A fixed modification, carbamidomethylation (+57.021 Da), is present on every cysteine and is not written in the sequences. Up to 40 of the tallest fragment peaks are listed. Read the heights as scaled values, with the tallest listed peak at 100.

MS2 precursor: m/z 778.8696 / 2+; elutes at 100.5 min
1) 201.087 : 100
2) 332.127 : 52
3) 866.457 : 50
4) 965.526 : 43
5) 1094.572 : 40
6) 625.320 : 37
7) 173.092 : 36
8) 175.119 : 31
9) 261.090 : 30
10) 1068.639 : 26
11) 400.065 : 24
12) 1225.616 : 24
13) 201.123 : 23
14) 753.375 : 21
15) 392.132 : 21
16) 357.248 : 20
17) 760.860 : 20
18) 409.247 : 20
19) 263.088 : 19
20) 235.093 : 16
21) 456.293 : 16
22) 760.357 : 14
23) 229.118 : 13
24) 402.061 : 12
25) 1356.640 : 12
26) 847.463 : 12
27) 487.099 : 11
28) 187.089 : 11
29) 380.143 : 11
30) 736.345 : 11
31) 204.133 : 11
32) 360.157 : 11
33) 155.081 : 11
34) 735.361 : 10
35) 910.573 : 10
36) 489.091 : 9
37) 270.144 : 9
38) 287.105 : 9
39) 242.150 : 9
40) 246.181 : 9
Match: AEMMEVLQSEYVK
Match probability: 99%
Modified residues: none
Elemental formula: C67H109N15O23S2
Theoretical neutral mass: 1555.7262 Da
Matched intensity: 71%
Bond coverage: 9 of 12
From protein: Oligopeptide/dipeptide ABC transporter, permease protein (SPO3775, Q5LLZ0)
Observed mass: 1555.725 Da
Residues whose order the peaks leave open: A1-E2, S9-E10, V12-K13
Identified fragments: b2 at 201.087, b3 at 332.127, y7 at 866.457, y8 at 965.526, y9 at 1094.572, y5 at 625.320, a2 at 173.092, internal EM at 261.090, y10 at 1225.616, internal EV-CO at 201.123, y6 at 753.375, internal EMM at 392.132, y3 at 409.247, internal MM at 263.088, internal MM-CO at 235.093, internal EV at 229.118, y11 at 1356.640, internal SEY at 380.143, y6-NH3 at 736.345, internal MEV at 360.157, y6-H2O at 735.361, internal LQ at 242.150, y2 at 246.181

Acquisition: Species listed for the study: Alteromonas macleodii and Ruegeria pomeroyi DSS-3. The sample: strain: DSS-3; material: cells; medium: acetate. The protease here was trypsin. The peptides were measured on Orbitrap Fusion.